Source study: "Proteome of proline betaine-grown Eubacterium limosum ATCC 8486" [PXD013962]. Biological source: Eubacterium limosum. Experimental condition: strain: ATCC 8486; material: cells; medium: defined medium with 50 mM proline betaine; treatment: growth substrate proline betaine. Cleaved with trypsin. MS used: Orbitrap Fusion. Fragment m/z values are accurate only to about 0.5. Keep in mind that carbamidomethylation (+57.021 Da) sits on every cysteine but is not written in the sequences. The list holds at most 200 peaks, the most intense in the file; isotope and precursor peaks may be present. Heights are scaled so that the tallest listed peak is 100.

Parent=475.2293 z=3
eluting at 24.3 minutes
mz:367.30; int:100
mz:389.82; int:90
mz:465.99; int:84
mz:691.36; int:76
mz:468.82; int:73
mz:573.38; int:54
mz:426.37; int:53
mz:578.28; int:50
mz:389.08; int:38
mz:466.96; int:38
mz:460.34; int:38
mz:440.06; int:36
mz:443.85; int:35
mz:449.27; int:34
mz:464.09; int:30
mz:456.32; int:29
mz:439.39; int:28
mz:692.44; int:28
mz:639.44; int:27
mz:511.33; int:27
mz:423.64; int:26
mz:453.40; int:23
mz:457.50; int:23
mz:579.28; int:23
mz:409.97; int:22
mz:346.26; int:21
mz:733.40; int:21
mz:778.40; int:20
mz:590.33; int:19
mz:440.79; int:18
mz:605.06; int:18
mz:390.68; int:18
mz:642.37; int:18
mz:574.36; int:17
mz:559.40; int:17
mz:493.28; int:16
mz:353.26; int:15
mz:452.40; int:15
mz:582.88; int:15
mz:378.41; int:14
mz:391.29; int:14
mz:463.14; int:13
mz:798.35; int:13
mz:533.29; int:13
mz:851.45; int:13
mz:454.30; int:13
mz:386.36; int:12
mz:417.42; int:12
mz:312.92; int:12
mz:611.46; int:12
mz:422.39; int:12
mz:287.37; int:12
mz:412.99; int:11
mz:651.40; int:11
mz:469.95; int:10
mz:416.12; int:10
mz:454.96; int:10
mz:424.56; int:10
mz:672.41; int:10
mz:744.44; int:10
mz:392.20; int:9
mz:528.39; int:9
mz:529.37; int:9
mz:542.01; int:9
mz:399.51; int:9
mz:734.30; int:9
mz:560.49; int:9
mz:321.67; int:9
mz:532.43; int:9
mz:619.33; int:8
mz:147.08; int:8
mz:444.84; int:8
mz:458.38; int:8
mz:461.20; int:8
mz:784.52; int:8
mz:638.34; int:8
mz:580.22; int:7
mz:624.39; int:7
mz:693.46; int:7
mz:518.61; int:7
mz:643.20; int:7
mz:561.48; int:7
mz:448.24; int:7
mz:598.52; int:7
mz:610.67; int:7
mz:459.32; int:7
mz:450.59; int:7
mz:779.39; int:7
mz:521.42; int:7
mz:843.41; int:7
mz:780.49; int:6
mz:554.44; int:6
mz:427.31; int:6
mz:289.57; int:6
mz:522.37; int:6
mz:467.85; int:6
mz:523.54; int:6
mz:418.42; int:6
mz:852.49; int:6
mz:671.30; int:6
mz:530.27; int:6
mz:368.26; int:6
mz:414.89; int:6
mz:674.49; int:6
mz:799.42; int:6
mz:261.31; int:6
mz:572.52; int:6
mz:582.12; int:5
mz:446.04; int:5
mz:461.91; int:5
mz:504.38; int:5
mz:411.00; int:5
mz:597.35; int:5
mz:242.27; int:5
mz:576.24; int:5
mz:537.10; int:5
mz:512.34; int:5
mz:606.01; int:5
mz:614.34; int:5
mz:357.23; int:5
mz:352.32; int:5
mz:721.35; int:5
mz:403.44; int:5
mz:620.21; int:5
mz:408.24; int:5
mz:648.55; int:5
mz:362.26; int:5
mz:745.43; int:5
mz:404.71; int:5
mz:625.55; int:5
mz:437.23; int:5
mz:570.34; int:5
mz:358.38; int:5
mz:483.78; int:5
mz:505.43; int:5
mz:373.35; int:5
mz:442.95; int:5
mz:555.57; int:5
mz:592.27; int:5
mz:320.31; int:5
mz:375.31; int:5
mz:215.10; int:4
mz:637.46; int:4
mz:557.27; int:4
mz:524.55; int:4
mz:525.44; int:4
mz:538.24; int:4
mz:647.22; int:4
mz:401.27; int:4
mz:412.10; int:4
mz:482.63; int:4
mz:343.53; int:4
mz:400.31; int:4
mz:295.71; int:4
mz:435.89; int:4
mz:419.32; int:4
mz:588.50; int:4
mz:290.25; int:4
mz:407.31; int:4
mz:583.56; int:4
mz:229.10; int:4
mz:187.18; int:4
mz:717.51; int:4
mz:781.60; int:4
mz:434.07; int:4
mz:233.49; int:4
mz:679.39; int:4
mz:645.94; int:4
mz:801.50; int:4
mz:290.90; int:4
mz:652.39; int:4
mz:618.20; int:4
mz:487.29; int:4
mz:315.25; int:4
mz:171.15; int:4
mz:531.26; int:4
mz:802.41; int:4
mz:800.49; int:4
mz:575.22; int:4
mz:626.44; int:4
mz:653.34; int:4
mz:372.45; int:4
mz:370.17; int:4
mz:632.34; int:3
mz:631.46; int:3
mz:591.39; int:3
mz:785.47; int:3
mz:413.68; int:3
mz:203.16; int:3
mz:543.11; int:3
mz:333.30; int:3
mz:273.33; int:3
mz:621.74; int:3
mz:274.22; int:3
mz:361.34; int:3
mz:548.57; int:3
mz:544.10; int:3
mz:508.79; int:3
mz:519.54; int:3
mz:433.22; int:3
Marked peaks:
m/z 147.08: y(1) +K
m/z 464.09: y(4) +DAM
m/z 578.28: y(5) +N
m/z 691.36: y(6) +I
m/z 346.26: y(6)++
m/z 851.45: y(7) +C
m/z 426.37: y(7)++
m/z 582.88: y(10)++ +EAL
m/z 389.08: b(3) +KME
m/z 460.34: b(4) +A
m/z 573.38: b(5) +L
m/z 287.37: b(5)++
m/z 733.40: b(6) +C
m/z 367.30: b(6)++
m/z 423.64: b(7)++ +I
m/z 639.44: b(11)++ or y(11)-H2O++
m/z 461.20: b(4) iso1
m/z 574.36: b(5) iso1
m/z 579.28: y(5) iso1
m/z 692.44: y(6) iso1
m/z 734.30: b(6) iso1
m/z 852.49: y(7) iso1
Call: KMEALCINDAMK (99%)
PTMs: only the fixed ones
Calculated mass: 1422.6669 Da
Share of listed intensity explained: 29%
Backbone bonds with an ion: 8 of 11
From protein: ATP phosphoribosyltransferase regulatory subunit (hisZ, A0ABT5UW81)
Organism: Eubacterium limosum
Neutral mass: 1422.666 Da